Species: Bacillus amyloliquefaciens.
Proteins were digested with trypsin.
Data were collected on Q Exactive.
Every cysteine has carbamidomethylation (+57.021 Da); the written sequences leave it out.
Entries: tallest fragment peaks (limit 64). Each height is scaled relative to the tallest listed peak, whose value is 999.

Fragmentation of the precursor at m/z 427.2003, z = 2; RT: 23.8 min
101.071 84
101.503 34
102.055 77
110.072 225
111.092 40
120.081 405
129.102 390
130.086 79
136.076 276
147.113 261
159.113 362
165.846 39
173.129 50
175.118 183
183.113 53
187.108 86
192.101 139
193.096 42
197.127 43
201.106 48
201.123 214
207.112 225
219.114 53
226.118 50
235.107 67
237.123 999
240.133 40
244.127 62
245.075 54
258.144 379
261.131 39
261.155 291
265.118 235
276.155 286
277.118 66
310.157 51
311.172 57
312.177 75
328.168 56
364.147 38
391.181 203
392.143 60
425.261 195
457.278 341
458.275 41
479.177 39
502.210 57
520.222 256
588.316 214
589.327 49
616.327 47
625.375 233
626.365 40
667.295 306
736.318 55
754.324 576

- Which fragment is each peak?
  y(1) 147.113
y(2) 276.155
y(3) 391.181
y(4) 520.222
y(5) 667.295
y(6) 754.324
b(2) 187.108
y(1)-H2O 129.102
y(1)-NH3 130.086
y(2)-H2O 258.144
y(4)-H2O 502.210
y(6)-H2O 736.318
a(2) 159.113
internal-FED 392.143
internal-SFED 479.177
immonium E 102.055
immonium F 120.081

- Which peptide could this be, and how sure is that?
  VSFEDEK
Assignment confidence: high
Runners-up: n/a